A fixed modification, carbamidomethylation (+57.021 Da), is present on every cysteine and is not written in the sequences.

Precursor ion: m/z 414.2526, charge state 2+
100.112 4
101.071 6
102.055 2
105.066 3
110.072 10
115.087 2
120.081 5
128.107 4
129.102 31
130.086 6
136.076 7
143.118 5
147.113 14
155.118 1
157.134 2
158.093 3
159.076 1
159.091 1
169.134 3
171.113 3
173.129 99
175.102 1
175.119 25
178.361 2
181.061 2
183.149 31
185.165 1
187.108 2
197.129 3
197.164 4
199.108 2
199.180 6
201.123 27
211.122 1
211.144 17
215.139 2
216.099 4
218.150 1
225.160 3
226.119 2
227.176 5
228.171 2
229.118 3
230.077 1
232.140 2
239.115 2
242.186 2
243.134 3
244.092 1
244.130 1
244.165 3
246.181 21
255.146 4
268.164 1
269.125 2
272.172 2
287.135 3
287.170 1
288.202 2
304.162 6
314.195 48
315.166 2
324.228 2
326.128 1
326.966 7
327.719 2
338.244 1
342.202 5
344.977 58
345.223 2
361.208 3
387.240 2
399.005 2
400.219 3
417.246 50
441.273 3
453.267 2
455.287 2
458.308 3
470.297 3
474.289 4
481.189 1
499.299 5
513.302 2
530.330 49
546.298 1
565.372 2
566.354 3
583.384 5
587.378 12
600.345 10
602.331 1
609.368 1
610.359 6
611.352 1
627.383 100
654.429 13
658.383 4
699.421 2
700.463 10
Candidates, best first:
- TVPLIER, very high
PTMs: none
Error: -0.7 ppm
Matched intensity: 58%
Protein: Polyphosphate kinase (ppk, Q9KU07)
Stretches of unproven order: T1-V2
What each peak is:
- 175.119: y1
- 304.162: y2
- 417.246: y3
- 530.330: y4
- 627.383: y5
- 314.195: y5^2
- 201.123: b2
- 158.093: y1-NH3
- 287.135: y2-NH3
- 400.219: y3-NH3
- 513.302: y4-NH3
- 609.368: y5-H2O
- 610.359: y5-NH3
- 173.129: a2
- 169.134: internal-VP-CO
- 183.149: internal-PL-CO
- 197.129: internal-VP
- 199.180: internal-LI-CO
- 211.144: internal-PL
- 215.139: internal-IE-CO
- 227.176: internal-LI
- 243.134: internal-IE
- 324.228: internal-PLI
- 453.267: internal-PLIE
- 102.055: E immonium
Probably co-isolated: KLLLDVK/2 at m/z 414.78, with y1 147.113, b2 242.186, y2 246.181, y3 361.208, y4 474.289, b5 583.384, y5 587.378, y6 700.463

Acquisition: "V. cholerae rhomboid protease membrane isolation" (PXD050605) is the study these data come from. Biological source: Vibrio cholerae O1 biovar El Tor str. N16961. Proteins were cut into peptides with trypsin. The mass spectrometer used for acquisition was Orbitrap Fusion Lumos.